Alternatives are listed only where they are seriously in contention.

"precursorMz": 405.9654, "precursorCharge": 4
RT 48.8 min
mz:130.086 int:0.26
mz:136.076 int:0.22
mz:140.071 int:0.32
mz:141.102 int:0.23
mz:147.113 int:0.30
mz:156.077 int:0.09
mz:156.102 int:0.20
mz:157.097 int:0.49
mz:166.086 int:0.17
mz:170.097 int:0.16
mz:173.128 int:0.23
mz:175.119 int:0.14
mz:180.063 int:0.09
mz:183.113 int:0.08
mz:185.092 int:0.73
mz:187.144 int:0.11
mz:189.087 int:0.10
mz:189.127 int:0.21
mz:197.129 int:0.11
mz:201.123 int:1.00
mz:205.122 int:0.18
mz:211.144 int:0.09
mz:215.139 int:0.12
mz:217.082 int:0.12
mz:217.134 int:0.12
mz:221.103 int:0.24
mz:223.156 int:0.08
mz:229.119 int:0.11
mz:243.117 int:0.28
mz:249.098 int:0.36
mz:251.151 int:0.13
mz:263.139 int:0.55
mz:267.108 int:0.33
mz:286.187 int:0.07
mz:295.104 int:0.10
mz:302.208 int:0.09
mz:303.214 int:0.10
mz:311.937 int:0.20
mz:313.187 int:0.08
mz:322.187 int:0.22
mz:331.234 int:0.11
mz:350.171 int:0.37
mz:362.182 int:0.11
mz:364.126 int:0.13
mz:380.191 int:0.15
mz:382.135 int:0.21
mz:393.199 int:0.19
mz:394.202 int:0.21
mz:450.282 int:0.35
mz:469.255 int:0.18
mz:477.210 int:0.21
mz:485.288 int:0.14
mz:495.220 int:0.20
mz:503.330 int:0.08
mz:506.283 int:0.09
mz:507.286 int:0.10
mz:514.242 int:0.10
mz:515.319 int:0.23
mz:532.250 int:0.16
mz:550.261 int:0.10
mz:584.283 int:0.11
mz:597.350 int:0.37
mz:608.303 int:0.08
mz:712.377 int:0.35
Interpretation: DIEHLTSLDFFRK, confident
Molecular formula: C74H113N19O22; Precursor error: +1.1 ppm; Bond coverage: 8 of 12
Fragment ions: a2 (201.12) | y4 (597.35) | y3 (450.28) | y5 (712.38) | y1 (147.11) | y1-NH3 (130.09) | b4-H2O (477.21) | b4 (495.22) | internal IEH (380.19) | y3-NH3++ (217.13) | internal IEH-H2O (362.18) | b2 (229.12) | y2 (303.21) | b5 (608.30) | y2-NH3 (286.19)

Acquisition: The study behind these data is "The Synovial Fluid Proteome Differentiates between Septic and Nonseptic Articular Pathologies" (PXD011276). Origin (species): Equus caballus. The protease used was trypsin. Spectrometer: Q Exactive.